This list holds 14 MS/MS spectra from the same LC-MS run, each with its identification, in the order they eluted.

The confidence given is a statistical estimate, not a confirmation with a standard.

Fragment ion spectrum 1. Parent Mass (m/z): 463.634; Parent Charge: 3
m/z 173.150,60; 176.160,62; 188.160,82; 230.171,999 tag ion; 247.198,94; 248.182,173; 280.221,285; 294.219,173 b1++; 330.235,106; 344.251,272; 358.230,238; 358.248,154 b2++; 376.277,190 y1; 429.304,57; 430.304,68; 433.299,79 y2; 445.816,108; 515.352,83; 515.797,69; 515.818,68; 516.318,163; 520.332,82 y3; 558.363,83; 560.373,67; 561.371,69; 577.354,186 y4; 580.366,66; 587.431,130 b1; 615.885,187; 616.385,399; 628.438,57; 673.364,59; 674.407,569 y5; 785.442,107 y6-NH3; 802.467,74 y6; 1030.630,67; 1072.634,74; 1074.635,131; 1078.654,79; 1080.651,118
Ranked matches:
- [TMT6plex]-K[TMT6plex]QPGSGK[TMT6plex] 0.99

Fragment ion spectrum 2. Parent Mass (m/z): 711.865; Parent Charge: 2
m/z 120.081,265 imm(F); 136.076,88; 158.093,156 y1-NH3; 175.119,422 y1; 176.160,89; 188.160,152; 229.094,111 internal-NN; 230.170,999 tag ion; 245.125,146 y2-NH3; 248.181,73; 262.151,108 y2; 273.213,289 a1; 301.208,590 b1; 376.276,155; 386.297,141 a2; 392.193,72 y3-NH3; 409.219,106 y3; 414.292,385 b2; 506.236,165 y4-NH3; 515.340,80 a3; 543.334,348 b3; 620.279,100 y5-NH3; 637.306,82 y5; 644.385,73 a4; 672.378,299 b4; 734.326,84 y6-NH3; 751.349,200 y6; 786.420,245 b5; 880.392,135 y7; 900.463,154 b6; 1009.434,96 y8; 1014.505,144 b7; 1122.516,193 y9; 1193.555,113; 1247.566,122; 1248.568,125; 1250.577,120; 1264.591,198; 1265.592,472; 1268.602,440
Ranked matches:
- [TMT6plex]-ALEENNNFSR 0.99

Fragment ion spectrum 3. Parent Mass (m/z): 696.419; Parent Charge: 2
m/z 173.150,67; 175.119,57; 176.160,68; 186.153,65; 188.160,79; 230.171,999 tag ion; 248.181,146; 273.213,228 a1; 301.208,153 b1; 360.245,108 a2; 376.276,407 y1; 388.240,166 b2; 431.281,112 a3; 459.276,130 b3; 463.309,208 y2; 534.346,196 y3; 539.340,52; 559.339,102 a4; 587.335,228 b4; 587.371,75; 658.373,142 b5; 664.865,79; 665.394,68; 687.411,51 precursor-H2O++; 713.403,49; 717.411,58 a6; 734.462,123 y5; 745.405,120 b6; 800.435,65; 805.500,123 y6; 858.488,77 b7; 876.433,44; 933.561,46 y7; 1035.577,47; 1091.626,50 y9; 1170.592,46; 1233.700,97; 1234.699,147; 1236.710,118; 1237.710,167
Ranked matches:
- [TMT6plex]-ASAQASLASK[TMT6plex] 0.99
Organism: Mus musculus

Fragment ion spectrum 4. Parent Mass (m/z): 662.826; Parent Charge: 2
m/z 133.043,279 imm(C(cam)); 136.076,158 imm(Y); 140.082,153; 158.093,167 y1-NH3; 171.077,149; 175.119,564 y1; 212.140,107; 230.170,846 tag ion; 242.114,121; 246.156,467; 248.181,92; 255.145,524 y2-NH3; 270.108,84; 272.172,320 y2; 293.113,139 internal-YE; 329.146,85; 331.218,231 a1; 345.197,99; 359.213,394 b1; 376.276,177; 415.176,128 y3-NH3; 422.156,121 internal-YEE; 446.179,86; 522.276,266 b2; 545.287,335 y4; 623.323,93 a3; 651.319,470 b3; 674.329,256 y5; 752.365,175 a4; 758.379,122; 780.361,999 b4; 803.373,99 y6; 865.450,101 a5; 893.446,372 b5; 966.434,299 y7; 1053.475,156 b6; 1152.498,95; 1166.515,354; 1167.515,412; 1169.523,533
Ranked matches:
- [TMT6plex]-EYEELC[Carbamidomethyl]PR 0.99
Organism: Mus musculus

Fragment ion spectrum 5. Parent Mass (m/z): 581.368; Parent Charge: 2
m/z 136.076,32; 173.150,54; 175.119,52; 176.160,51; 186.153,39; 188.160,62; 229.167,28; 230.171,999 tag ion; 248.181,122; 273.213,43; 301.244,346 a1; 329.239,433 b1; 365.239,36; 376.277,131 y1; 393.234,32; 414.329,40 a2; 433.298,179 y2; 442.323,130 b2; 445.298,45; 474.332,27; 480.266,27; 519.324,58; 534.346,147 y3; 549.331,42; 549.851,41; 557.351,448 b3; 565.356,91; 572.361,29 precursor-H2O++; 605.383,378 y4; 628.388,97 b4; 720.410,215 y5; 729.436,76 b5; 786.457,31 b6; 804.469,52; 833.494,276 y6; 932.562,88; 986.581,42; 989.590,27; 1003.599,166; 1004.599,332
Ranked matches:
- [TMT6plex]-VIDATGK[TMT6plex] 0.99
Organism: Mus musculus

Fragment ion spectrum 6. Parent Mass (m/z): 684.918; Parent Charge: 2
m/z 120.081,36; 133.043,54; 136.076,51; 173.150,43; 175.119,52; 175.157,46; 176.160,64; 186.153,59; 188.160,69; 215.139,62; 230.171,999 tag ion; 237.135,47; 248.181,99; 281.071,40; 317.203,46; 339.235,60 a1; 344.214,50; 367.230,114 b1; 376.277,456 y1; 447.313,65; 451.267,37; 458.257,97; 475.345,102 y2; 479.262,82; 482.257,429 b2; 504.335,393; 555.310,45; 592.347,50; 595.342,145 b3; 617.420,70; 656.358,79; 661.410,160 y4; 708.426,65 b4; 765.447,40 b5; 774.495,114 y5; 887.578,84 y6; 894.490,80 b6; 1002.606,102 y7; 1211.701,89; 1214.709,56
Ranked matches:
- [TMT6plex]-HDIIGEVK[TMT6plex] 0.99

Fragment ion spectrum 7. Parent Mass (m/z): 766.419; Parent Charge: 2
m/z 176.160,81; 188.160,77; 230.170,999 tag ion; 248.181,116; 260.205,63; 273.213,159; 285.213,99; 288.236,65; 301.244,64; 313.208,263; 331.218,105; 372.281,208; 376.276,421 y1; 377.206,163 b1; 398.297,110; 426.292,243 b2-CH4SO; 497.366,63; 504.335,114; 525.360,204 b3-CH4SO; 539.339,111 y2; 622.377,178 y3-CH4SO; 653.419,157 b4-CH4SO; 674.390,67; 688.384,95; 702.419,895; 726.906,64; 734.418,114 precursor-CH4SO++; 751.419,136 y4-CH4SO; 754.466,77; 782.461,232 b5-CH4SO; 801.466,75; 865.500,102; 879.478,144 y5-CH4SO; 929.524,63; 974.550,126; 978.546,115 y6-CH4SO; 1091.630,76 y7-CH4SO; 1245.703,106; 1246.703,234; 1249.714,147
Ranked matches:
- [TMT6plex]-M[Oxidation]IVQEM[Oxidation]YK[TMT6plex] 0.90
Organism: Mus musculus

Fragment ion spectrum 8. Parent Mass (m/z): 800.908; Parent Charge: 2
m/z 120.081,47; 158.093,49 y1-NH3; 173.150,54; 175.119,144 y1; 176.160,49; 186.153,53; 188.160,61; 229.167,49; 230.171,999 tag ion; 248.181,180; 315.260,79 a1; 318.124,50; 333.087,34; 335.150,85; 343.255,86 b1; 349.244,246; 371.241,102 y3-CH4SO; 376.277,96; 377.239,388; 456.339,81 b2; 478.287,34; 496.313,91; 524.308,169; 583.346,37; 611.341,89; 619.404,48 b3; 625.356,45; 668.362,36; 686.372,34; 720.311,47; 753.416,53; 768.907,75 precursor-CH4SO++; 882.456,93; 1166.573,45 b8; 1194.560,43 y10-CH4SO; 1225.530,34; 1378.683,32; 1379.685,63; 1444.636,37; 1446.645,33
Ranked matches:
- [TMT6plex]-ILYSQC[Carbamidomethyl]GDLM[Oxidation]R 0.90
Organism: Mus musculus
Further peaks fit a co-eluting peptide: [TMT6plex]-FTFQEAANEC[Carbamidomethyl]R [z=2] - 335.150 y2; 478.287 b2; 625.356 b3; 720.311 y6; 753.416 b4; 882.456 b5; 1225.530 y10

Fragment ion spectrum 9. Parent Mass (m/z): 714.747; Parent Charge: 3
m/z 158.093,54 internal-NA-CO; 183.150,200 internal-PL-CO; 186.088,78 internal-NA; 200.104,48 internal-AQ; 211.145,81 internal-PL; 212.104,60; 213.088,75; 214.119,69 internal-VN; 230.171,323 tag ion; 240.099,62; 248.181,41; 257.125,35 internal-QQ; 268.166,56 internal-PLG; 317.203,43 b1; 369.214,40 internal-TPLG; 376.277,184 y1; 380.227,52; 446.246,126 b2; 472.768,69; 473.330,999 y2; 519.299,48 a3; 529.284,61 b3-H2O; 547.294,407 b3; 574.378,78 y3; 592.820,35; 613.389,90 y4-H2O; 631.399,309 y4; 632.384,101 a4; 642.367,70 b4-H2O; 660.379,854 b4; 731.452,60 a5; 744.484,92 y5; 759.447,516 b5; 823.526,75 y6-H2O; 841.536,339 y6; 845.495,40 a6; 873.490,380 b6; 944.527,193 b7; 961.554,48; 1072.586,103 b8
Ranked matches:
- [TMT6plex]-SETLVNAQQTPLGTPK[TMT6plex] 0.99
Organism: Mus musculus

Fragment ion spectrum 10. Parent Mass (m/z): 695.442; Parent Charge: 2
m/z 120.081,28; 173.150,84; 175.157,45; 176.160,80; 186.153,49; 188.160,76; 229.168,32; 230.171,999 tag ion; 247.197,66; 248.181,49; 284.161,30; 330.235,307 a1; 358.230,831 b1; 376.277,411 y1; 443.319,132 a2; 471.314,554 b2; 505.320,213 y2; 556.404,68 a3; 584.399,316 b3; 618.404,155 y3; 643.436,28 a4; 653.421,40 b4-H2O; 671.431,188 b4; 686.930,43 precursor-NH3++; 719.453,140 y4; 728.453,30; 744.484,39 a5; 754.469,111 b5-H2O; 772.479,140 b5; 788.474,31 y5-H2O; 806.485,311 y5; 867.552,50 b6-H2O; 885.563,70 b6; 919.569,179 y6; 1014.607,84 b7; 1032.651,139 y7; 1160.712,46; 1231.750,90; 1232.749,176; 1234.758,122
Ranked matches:
- [TMT6plex]-QLLSTLEK[TMT6plex] 0.99
Organism: Mus musculus

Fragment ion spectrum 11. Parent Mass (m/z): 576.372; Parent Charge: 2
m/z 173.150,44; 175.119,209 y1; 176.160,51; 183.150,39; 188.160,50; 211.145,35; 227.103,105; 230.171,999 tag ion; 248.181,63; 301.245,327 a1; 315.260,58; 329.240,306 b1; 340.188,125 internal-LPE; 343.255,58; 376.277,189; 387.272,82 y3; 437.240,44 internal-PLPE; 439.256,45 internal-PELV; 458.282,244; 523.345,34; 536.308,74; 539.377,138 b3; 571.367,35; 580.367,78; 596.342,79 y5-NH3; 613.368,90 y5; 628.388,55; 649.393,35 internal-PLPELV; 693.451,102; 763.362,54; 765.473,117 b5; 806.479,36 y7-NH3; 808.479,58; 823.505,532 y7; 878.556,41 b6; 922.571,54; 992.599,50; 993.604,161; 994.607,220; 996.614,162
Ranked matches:
- [TMT6plex]-VPLPELVR 0.99
Organism: Mus musculus

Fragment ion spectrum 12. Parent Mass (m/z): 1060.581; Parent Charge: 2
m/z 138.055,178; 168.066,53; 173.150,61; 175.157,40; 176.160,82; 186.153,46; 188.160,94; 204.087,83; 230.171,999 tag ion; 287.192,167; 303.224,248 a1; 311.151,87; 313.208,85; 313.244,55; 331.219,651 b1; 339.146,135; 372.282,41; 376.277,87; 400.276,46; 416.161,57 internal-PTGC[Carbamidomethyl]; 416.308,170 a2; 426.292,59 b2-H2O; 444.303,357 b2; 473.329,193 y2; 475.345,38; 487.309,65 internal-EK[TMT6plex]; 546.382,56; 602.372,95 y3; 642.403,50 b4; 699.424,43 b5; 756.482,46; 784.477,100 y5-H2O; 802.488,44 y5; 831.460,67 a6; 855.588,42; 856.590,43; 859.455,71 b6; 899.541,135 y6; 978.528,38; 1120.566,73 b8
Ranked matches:
- [TMT6plex]-TLPTGC[Carbamidomethyl]FNTPSIEK[TMT6plex]P 0.99
Organism: Mus musculus

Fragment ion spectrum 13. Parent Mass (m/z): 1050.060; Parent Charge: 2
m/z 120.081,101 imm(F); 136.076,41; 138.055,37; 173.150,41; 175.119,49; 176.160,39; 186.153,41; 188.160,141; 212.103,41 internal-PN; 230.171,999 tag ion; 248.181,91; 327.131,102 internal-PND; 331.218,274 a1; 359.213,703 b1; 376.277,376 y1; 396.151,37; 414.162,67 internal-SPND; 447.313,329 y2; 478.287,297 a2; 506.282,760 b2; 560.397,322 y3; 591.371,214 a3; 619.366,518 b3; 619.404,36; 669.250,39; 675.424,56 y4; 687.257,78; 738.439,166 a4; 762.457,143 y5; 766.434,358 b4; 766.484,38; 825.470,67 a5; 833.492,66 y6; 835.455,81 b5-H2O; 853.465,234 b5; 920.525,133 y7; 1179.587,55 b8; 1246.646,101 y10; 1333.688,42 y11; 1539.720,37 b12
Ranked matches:
- [TMT6plex]-EFLFSPNDSASDIAK[TMT6plex] 0.99
Organism: Mus musculus

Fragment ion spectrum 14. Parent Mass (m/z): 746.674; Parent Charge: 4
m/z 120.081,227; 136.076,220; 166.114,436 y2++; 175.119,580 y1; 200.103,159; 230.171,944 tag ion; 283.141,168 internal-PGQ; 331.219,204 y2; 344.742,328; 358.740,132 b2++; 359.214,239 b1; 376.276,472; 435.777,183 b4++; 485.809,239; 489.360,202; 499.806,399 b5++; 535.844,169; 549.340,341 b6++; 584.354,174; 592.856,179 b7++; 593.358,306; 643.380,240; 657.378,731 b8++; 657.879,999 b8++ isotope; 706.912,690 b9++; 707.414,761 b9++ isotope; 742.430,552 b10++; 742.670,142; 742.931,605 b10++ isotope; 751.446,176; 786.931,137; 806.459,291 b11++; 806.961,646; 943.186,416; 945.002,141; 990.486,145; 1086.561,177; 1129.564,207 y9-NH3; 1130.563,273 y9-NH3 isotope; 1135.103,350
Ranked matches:
- [TMT6plex]-EK[TMT6plex]PGQVSEVAQLISQTLEQERR 0.99
Organism: Mus musculus

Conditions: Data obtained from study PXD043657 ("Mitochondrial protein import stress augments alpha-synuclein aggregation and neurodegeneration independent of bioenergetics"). Organism: Mus musculus. Conditions of this sample: material: spinal cord, Triton X-100 insoluble fraction; extract: 0.5% Triton X-100 insoluble fraction. Proteolysis: trypsin. Data were collected on Orbitrap Fusion Lumos.